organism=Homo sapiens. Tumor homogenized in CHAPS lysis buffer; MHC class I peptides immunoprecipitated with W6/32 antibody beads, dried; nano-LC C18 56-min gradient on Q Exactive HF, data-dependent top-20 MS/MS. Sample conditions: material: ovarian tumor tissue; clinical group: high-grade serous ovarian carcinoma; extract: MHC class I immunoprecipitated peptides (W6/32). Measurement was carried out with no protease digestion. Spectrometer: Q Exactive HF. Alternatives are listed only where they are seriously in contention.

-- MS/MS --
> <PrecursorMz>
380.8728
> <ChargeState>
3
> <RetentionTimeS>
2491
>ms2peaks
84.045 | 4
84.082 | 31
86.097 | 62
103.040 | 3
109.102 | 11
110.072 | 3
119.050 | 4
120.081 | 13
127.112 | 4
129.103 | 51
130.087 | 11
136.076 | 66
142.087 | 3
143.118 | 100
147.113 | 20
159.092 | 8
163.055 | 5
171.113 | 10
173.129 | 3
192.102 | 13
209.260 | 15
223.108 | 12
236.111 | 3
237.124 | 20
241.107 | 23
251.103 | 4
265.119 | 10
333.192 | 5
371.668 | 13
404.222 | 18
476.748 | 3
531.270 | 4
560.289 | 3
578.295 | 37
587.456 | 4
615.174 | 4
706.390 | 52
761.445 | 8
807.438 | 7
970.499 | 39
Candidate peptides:
#1 GLYTKGSTWK - 99%
Modified residues: none; Matched intensity: 78%; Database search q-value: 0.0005; Precursor neutral mass: 1139.597 Da; Order taken from the database: G1-L2, G6-T8
Fragment matches:
imm. K-NH3	84.082
imm. L/I	86.097
y1-H2O+	129.103
y1-NH3+	130.087
imm. Y	136.076
a2+	143.118
y1+	147.113
imm. W	159.092
b2+	171.113
int(YT-CO)	237.124
int(YT)	265.119
y2+	333.192
y7++	404.222
y8-H2O++	476.748
y5-H2O+	560.289
y5+	578.295
y6+	706.390
y7+	807.438
y8+	970.499